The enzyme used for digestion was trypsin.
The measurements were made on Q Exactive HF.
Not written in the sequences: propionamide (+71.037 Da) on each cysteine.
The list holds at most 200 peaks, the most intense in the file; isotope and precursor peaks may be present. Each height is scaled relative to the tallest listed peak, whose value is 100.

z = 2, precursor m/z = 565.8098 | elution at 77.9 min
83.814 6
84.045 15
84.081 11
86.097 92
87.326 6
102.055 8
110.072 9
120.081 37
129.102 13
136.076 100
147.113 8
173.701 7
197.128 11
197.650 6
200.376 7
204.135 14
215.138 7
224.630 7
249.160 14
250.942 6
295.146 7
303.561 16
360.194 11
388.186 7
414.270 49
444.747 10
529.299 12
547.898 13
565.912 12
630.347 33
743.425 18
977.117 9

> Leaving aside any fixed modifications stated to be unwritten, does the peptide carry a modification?
Yes. What should be reported: cyclisation to pyroglutamate on the N-terminus.

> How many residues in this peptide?
Peptide length = 10 residues.

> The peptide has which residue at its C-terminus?
Lysine, K.

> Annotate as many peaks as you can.
y1 +K = 147.113; y2 +G = 204.135; y4 +PL = 414.270; y5 +D = 529.299; y6 +T = 630.347; y7 +L = 743.425; b3 +[Gln->pyro-Glu]-QIY = 388.186; y1-H2O = 129.102; y8-H2O^2 = 444.747; a1 = 84.045; a2 = 197.128; a3 = 360.194; LT internal = 215.138; immonium K-NH3 = 84.081; immonium L/I = 86.097; immonium Y = 136.076

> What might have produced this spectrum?
- [Gln->pyro-Glu]-QIYLTDPLGK (very high, 99%)

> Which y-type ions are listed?
y1, y2, y4, y5, y6 and y7.

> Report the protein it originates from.
Cystathionine beta-synthase (CBS, A0A3Q1LSY7), residues 516 to 525.